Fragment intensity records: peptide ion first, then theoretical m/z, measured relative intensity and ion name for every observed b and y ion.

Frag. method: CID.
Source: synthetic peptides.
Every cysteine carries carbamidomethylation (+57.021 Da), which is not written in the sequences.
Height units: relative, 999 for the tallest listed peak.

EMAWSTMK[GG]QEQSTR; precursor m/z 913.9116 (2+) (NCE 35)
276.167 ... 30 [y2]
332.127 ... 60 [b3]
363.199 ... 160 [y3]
491.257 ... 200 [y4]
518.207 ... 70 [b4]
540.236 ... 10 [b8^2+]
561.272 ... 20 [y8^2+]
604.265 ... 10 [b9^2+]
605.239 ... 30 [b5]
611.796 ... 80 [y9^2+]
620.300 ... 320 [y5]
655.312 ... 150 [y10^2+]
706.286 ... 30 [b6]
732.816 ... 40 [b11^2+]
748.358 ... 999 [y6]
783.870 ... 390 [y12^2+]
837.327 ... 60 [b7]
849.390 ... 110 [y13^2+]
990.496 ... 490 [y7]
1079.465 ... 130 [b8]
1121.537 ... 330 [y8]
1207.523 ... 70 [b9]
1222.584 ... 320 [y9]
1309.616 ... 659 [y10]
1336.566 ... 70 [b10]
1464.625 ... 100 [b11]
1495.696 ... 50 [y11]
1551.657 ... 30 [b12]
1566.733 ... 20 [y12]
1652.704 ... 40 [b13]

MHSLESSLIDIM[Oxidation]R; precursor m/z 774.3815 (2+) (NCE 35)
269.107 ... 480 [b2]
322.154 ... 40 [y2]
356.139 ... 130 [b3]
386.668 ... 20 [b7^2+]
435.238 ... 250 [y3]
469.223 ... 60 [b4]
550.265 ... 450 [y4]
598.265 ... 300 [b5]
640.332 ... 20 [y11^2+]
663.349 ... 360 [y5]
685.297 ... 150 [b6]
687.326 ... 20 [b12^2+]
708.861 ... 350 [y12^2+]
863.466 ... 260 [y7]
885.413 ... 220 [b8]
950.498 ... 629 [y8]
998.498 ... 480 [b9]
1079.540 ... 390 [y9]
1113.525 ... 270 [b10]
1192.624 ... 360 [y10]
1226.609 ... 90 [b11]
1279.656 ... 999 [y11]
1373.644 ... 40 [b12]
1416.715 ... 10 [y12]

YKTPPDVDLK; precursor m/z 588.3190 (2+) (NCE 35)
260.197 ... 180 [y2]
292.166 ... 519 [b2]
375.224 ... 120 [y3]
393.213 ... 330 [b3]
474.292 ... 100 [y4]
506.787 ... 40 [y9^2+]
686.372 ... 30 [y6]
702.346 ... 70 [b6]
783.425 ... 879 [y7]
801.414 ... 10 [b7]
884.472 ... 999 [y8]
916.441 ... 270 [b8]
1029.525 ... 30 [b9]

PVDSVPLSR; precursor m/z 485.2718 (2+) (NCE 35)
197.128 ... 210 [b2]
262.151 ... 10 [y2]
312.155 ... 450 [b3]
399.187 ... 110 [b4]
472.288 ... 999 [y4]
498.256 ... 110 [b5]
571.356 ... 90 [y5]
658.388 ... 170 [y6]
773.415 ... 929 [y7]
872.484 ... 80 [y8]

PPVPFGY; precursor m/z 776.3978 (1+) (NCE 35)
294.181 ... 250 [b3]
386.171 ... 60 [y3]
391.234 ... 30 [b4]
483.224 ... 999 [y4]
538.302 ... 100 [b5]
582.292 ... 100 [y5]
595.324 ... 130 [b6]
679.345 ... 110 [y6]

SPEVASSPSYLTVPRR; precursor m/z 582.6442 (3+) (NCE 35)
185.092 ... 30 [b2]
314.135 ... 90 [b3]
413.203 ... 90 [b4]
428.273 ... 10 [y3]
484.240 ... 70 [b5]
544.814 ... 100 [y9^2+]
571.272 ... 30 [b6]
588.330 ... 30 [y10^2+]
631.846 ... 539 [y11^2+]
658.304 ... 40 [b7]
667.365 ... 999 [y12^2+]
716.899 ... 390 [y13^2+]
781.420 ... 300 [y14^2+]
786.407 ... 10 [b15^2+]

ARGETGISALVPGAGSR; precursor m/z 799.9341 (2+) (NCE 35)
285.167 ... 32 [b3]
319.172 ... 48 [y3]
378.722 ... 16 [y8^2+]
414.210 ... 210 [b4]
422.220 ... 16 [b9^2+]
447.231 ... 48 [y5]
457.756 ... 32 [y10^2+]
478.762 ... 16 [b10^2+]
515.257 ... 48 [b5]
528.296 ... 97 [b11^2+]
542.809 ... 32 [y12^2+]
544.284 ... 999 [y6]
572.279 ... 64 [b6]
605.333 ... 48 [b13^2+]
640.852 ... 97 [b14^2+]
643.352 ... 193 [y7]
657.854 ... 113 [y14^2+]
669.362 ... 81 [b15^2+]
685.363 ... 113 [b7]
686.365 ... 81 [y15^2+]
712.878 ... 48 [b16^2+]
756.436 ... 274 [y8]
764.416 ... 161 [y16^2+]
772.395 ... 500 [b8]
827.473 ... 177 [y9]
843.432 ... 81 [b9]
914.505 ... 435 [y10]
956.516 ... 274 [b10]
1027.589 ... 435 [y11]
1055.584 ... 935 [b11]
1084.611 ... 210 [y12]
1152.637 ... 16 [b12]
1185.659 ... 370 [y13]
1209.659 ... 48 [b13]
1280.696 ... 64 [b14]
1314.701 ... 64 [y14]
1337.717 ... 48 [b15]
1371.723 ... 338 [y15]
1424.749 ... 113 [b16]

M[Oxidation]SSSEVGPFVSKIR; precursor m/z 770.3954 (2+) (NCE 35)
235.075 ... 30 [b2]
288.203 ... 20 [y2]
322.107 ... 40 [b3]
409.139 ... 20 [b4]
416.298 ... 60 [y3]
423.763 ... 20 [y7^2+]
452.274 ... 20 [y8^2+]
501.808 ... 70 [y9^2+]
503.330 ... 240 [y4]
538.181 ... 80 [b5]
566.330 ... 30 [y10^2+]
602.398 ... 130 [y5]
609.846 ... 30 [y11^2+]
626.798 ... 30 [b12^2+]
637.250 ... 60 [b6]
653.362 ... 140 [y12^2+]
683.340 ... 40 [b13^2+]
694.271 ... 10 [b7]
696.878 ... 70 [y13^2+]
749.467 ... 40 [y6]
846.520 ... 340 [y7]
903.541 ... 999 [y8]
938.392 ... 30 [b9]
1002.609 ... 360 [y9]
1037.461 ... 50 [b10]
1124.493 ... 60 [b11]
1131.652 ... 90 [y10]
1218.684 ... 130 [y11]
1252.588 ... 10 [b12]
1305.716 ... 50 [y12]
1365.672 ... 70 [b13]
1392.748 ... 40 [y13]

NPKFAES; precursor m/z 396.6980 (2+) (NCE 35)
212.103 ... 240 [b2]
235.092 ... 80 [y2]
244.137 ... 20 [b4^2+]
279.655 ... 230 [b5^2+]
306.130 ... 50 [y3]
340.198 ... 719 [b3]
344.177 ... 669 [b6^2+]
453.198 ... 70 [y4]
487.266 ... 40 [b4]
558.303 ... 150 [b5]
581.293 ... 140 [y5]
678.346 ... 110 [y6]
687.346 ... 999 [b6]

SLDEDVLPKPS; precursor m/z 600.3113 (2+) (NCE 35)
201.123 ... 30 [b2]
203.103 ... 130 [y2]
316.150 ... 40 [b3]
331.198 ... 70 [y3]
428.250 ... 999 [y4]
442.740 ... 10 [y8^2+]
445.193 ... 30 [b4]
499.264 ... 30 [b9^2+]
500.253 ... 60 [y9^2+]
541.334 ... 539 [y5]
547.790 ... 290 [b10^2+]
556.795 ... 50 [y10^2+]
560.220 ... 90 [b5]
640.403 ... 100 [y6]
659.288 ... 280 [b6]
755.430 ... 200 [y7]
772.372 ... 709 [b7]
869.425 ... 100 [b8]
884.472 ... 70 [y8]
997.520 ... 180 [b9]
999.499 ... 240 [y9]